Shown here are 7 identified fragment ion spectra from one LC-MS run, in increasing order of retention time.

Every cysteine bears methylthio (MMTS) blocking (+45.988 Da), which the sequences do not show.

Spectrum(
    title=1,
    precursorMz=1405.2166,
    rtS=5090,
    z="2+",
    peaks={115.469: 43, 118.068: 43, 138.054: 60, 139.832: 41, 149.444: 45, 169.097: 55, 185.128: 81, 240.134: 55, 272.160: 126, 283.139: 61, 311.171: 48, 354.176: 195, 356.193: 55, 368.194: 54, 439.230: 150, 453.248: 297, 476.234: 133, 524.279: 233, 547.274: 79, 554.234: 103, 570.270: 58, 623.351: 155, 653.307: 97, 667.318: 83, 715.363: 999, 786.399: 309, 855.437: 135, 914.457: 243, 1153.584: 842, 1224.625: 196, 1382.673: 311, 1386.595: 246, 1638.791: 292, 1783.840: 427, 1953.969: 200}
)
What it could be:
  LASMPAGGAVAVSTGGVSAAPAAGAAPAAAEEK picked at isotope +1	90%
PTMs: none | Matched intensity: 66%
Matched peaks: PA internal = 169.097 | b_2 = 185.128 | AAP internal = 240.134 | b_3 = 272.160 | PAGG internal = 283.139 | AAPA internal = 311.171 | PAGGA internal = 354.176 | PAAGA internal = 368.194 | PAAGAA internal = 439.230 | PAGGAV internal = 453.248 | y_4 = 476.234 | y_5 = 547.274 | b_8-H2O = 667.318 | y_7 = 715.363 | y_8 = 786.399 | b_10 = 855.437 | y_10 = 914.457 | y_13 = 1153.584 | y_14 = 1224.625 | y_23 = 1953.969

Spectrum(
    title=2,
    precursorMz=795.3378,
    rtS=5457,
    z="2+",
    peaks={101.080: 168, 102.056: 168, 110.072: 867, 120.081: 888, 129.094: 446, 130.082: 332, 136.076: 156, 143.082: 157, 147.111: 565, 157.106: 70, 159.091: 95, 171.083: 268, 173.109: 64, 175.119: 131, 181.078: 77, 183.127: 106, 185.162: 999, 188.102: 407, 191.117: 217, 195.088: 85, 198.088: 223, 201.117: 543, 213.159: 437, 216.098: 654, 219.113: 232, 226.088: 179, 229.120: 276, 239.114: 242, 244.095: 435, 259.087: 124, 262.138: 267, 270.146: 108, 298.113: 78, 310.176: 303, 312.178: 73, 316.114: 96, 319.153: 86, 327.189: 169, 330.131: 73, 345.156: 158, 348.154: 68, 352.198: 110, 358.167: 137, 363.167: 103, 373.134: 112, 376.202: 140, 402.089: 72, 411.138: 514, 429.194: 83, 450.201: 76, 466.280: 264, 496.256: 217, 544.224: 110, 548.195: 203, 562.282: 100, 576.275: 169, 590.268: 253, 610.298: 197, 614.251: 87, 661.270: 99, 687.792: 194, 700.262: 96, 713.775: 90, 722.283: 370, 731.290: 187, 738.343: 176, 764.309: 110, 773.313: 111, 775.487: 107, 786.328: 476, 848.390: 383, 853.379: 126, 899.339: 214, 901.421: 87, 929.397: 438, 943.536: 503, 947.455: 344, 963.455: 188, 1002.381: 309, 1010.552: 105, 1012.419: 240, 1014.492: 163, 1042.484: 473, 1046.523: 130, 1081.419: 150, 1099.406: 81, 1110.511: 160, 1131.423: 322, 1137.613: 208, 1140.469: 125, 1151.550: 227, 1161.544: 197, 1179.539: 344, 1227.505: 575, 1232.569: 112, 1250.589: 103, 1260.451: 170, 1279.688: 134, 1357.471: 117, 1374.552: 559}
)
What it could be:
  NTFSQLSELHCDK with a sodium ion in place of a proton (+21.982 Da) (unlocalised)	90%
Matched peaks: immonium H = 110.072 | immonium F = 120.081 | y_1 = 147.111 | a_2 = 188.102 | b_2-H2O = 198.088 | b_2 = 216.098 | y_2 = 262.138 | b_3-H2O = 345.156 | b_3 = 363.167 | HCD internal = 402.089 | y_3 = 411.138 | b_4 = 450.201 | y_4 = 548.195 | b_10²⁺ = 590.268 | y_10²⁺ = 614.251 | y_5 = 661.270 | y_11²⁺ = 687.792 | b_12-NH3²⁺ = 713.775 | b_12²⁺ = 722.283 | precursor-H2O²⁺ = 786.328 | y_7 = 899.339 | b_8 = 929.397 | y_8 = 1012.419 | b_9 = 1042.484 | y_9 = 1140.469 | a_10 = 1151.550 | b_10-H2O = 1161.544 | b_10 = 1179.539 | y_10 = 1227.505 | y_11 = 1374.552

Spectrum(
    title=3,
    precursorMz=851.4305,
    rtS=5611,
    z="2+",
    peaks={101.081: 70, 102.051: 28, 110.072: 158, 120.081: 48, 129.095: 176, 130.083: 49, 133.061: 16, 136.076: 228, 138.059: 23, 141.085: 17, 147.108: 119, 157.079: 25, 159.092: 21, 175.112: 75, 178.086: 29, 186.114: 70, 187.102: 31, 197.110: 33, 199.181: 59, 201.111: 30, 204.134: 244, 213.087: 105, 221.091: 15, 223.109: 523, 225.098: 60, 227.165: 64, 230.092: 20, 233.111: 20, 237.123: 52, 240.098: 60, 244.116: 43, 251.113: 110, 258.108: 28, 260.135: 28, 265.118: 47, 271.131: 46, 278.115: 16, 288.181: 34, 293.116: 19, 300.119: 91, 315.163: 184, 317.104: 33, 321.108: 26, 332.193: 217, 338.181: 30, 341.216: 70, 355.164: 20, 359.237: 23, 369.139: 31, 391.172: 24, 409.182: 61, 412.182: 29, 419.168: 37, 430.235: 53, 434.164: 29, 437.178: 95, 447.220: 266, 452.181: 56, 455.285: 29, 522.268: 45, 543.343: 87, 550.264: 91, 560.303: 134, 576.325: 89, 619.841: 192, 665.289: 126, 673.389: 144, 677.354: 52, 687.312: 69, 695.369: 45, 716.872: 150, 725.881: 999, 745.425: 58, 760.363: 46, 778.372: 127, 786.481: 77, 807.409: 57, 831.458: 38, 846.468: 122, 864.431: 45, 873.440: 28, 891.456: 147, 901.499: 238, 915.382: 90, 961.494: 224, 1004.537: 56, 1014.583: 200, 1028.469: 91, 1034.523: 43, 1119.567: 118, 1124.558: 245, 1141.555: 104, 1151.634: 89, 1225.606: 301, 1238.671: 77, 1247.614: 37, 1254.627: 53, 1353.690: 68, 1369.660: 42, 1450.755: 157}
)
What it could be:
  SYPDSHLDILIDQGK picked at isotope +1	99%
PTMs: none | Matched intensity: 58%
Matched peaks: immonium H = 110.072 | immonium Y = 136.076 | y_2 = 204.134 | PD internal = 213.087 | a_2 = 223.109 | SH internal = 225.098 | PDS internal = 300.119 | y_3-NH3 = 315.163 | y_3 = 332.193 | SHL internal = 338.181 | PDSH internal = 437.178 | y_4 = 447.220 | LDIL internal = 455.285 | PDSHL internal = 550.264 | y_5 = 560.303 | y_10²⁺ = 576.325 | y_11²⁺ = 619.841 | PDSHLD internal = 665.289 | y_6 = 673.389 | y_12²⁺ = 677.354 | y_13-H2O²⁺ = 716.872 | y_13²⁺ = 725.881 | y_14²⁺ = 807.409 | y_8 = 901.499 | b_8 = 915.382 | y_9 = 1014.583 | b_9 = 1028.469 | b_10 = 1141.555 | y_10 = 1151.634 | y_11 = 1238.671 | b_11 = 1254.627 | y_12 = 1353.690 | b_12 = 1369.660 | y_13 = 1450.755

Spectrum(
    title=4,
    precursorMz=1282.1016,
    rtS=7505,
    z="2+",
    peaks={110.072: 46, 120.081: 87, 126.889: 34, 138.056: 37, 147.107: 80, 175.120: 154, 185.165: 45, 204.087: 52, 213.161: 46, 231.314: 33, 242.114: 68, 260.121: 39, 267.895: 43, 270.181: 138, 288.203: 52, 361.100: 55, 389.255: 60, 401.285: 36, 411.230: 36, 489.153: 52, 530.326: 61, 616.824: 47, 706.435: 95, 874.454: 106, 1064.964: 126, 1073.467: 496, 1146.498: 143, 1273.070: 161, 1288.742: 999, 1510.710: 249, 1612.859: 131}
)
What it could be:
  VLGFPCNQFGHQENATNEEILR picked at isotope +1	90%
PTMs: only the fixed ones | Matched intensity: 50%
Matched peaks: immonium H = 110.072 | immonium F = 120.081 | y_1 = 175.120 | a_2 = 185.165 | b_2 = 213.161 | b_3 = 270.181 | y_2 = 288.203 | PCN internal = 361.100 | y_3 = 401.285 | PCNQ internal = 489.153 | y_4 = 530.326 | y_7 = 874.454 | y_18-NH3²⁺ = 1064.964 | y_18²⁺ = 1073.467 | precursor-NH3²⁺ = 1273.070 | y_13 = 1510.710

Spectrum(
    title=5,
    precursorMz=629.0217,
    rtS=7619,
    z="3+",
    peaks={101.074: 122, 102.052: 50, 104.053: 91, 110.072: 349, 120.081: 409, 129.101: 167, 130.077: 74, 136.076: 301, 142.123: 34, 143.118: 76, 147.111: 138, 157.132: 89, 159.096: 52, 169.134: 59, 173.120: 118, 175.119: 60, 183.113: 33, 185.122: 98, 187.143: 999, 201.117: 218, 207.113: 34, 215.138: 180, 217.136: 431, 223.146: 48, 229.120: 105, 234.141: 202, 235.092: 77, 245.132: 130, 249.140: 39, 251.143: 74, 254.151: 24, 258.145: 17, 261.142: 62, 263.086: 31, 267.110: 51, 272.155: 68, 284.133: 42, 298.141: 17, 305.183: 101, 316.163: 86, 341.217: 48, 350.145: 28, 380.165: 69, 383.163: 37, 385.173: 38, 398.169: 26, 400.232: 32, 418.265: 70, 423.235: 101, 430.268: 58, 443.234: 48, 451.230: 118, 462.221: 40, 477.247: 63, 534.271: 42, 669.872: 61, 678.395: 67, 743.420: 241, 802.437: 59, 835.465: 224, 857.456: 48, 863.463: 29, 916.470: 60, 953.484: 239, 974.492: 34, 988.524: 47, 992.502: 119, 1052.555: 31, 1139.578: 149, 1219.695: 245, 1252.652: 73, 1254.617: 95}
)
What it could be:
  TLAELHPETTLFIIASK picked at isotope +1	90%
PTMs: none | Matched intensity: 44%
Matched peaks: immonium H = 110.072 | immonium F = 120.081 | y_1-H2O = 129.101 | y_1 = 147.111 | a_2 = 187.143 | b_2 = 215.138 | y_2 = 234.141 | y_3 = 305.183 | y_4 = 418.265 | AELH internal = 451.230 | ELHP internal = 477.247 | y_12-H2O²⁺ = 669.872 | y_15²⁺ = 835.465 | b_9-H2O = 974.492 | b_9 = 992.502 | y_11 = 1219.695

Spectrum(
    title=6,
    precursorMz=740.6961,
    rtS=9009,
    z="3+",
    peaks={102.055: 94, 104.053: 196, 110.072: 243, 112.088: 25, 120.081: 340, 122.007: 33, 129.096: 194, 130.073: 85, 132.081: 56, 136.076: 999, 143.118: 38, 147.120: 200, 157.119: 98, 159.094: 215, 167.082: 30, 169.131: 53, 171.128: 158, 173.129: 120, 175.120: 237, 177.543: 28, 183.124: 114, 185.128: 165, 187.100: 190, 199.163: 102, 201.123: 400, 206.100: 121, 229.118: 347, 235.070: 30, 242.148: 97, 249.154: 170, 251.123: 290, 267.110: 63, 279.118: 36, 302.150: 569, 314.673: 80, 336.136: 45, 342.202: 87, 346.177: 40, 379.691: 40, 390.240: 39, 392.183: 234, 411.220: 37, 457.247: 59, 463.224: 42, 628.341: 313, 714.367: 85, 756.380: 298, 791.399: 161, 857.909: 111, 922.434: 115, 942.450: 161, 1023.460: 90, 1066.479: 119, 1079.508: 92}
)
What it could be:
  LDYLDLYLMHWPHAFER picked at isotope +1	85%
  anything else	15%
PTMs: none | Matched intensity: 52%
Matched peaks: immonium E = 102.055 | immonium M = 104.053 | immonium H = 110.072 | immonium R-NH3 = 112.088 | immonium F = 120.081 | immonium Y = 136.076 | immonium W = 159.094 | y_1 = 175.120 | a_2 = 201.123 | b_2 = 229.118 | LDL internal = 342.202 | LYL internal = 390.240 | b_3 = 392.183 | y_7-NH3²⁺ = 463.224 | y_6 = 756.380 | y_12-H2O²⁺ = 791.399 | y_13²⁺ = 857.909 | y_7 = 942.450 | y_8 = 1079.508

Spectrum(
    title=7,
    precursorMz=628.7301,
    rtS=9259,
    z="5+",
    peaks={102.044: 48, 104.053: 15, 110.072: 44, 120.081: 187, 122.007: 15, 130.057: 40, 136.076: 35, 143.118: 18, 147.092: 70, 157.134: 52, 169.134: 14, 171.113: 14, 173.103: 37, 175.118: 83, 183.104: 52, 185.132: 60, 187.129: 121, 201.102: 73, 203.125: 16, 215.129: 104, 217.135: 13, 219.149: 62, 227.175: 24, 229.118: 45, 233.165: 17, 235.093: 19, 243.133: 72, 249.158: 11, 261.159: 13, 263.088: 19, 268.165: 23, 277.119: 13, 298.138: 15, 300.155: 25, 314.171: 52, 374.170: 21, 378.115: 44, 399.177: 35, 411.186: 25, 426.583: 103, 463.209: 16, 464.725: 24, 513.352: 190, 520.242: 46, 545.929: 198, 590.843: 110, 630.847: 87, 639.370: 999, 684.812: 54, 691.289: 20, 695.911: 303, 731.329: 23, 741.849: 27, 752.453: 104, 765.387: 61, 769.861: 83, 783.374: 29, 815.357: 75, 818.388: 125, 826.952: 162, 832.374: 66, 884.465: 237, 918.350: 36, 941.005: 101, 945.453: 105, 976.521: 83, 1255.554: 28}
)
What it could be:
  KDGNASGTTLLEALDCILPPTRPTDKPLR picked at isotope +1	90%
PTMs: only the fixed ones | Matched intensity: 60%
Matched peaks: y_1 = 175.118 | LL internal = 227.175 | LD internal = 229.118 | CI-CO internal = 235.093 | LE internal = 243.133 | CI internal = 263.088 | ALD internal = 300.155 | LEA internal = 314.171 | LDC internal = 378.115 | y_11³⁺ = 426.583 | b_10-NH3²⁺ = 464.725 | y_4 = 513.352 | y_10²⁺ = 590.843 | y_11²⁺ = 639.370 | y_12²⁺ = 695.911 | b_8 = 731.329 | y_13²⁺ = 752.453 | b_9-NH3 = 815.357 | y_14²⁺ = 826.952 | b_9 = 832.374 | y_15²⁺ = 884.465 | y_16²⁺ = 941.005 | b_10 = 945.453 | y_17²⁺ = 976.521

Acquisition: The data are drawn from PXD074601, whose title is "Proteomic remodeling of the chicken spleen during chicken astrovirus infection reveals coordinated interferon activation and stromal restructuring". The sample was taken from Gallus gallus. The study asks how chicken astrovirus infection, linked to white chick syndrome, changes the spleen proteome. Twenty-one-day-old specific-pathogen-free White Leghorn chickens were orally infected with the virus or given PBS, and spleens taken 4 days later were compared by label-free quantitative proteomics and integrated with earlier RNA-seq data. Experimental condition: strain: specific-pathogen-free White Leghorn; material: spleen; time: 4 days post-infection. Proteolysis: trypsin. Data acquired on Q Exactive.